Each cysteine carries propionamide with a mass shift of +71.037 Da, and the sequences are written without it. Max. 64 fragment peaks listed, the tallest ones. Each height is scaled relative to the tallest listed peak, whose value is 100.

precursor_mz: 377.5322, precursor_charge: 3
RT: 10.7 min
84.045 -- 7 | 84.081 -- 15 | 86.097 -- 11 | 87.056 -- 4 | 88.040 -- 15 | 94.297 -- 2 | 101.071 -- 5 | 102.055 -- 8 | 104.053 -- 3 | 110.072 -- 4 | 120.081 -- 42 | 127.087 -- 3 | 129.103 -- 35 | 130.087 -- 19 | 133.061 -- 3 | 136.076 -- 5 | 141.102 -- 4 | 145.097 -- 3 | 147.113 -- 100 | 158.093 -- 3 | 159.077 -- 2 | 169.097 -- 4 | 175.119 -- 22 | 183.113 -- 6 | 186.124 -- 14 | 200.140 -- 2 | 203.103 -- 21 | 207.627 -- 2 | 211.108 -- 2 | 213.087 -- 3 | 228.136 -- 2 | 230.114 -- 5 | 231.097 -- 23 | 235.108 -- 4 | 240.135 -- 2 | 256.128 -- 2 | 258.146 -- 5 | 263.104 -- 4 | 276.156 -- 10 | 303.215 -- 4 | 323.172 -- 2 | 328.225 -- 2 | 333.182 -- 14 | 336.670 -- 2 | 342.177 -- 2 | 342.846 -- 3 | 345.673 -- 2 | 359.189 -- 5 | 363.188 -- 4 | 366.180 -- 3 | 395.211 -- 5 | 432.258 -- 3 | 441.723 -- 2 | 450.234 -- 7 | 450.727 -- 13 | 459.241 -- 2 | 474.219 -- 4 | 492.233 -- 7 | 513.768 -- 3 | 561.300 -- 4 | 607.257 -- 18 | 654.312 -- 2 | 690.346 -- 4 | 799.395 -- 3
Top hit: NVQVEEEKR
ID confidence: confident, 99%
Backbone bonds with an ion: 7 of 8
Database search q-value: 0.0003
Species: Bos taurus
Neutral mass: 1129.575 Da
Peak identities: 175.119 y1, 84.081 imm K-NH3, 186.124 a2, 450.727 y7-NH3++, 102.055 imm E, 84.045 imm E-H2O, 450.234 y7-H2O++, 101.071 imm Q, 395.211 y6++, 690.346 y5, 303.215 y2, 561.300 y4, 87.056 a1, 432.258 y3, 158.093 y1-NH3, 207.627 y3-H2O++, 336.670 y5-H2O++, 459.241 y7++, 342.177 b3, 345.673 y5++

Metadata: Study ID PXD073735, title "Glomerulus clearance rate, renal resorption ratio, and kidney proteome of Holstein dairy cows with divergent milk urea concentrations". Sample species: Bos taurus. Experimental condition: strain: German Holstein; material: kidney cortex and medulla; medium: total mixed ration, 15% crude protein. Cleavage enzyme: trypsin. Data acquired on Q Exactive HF.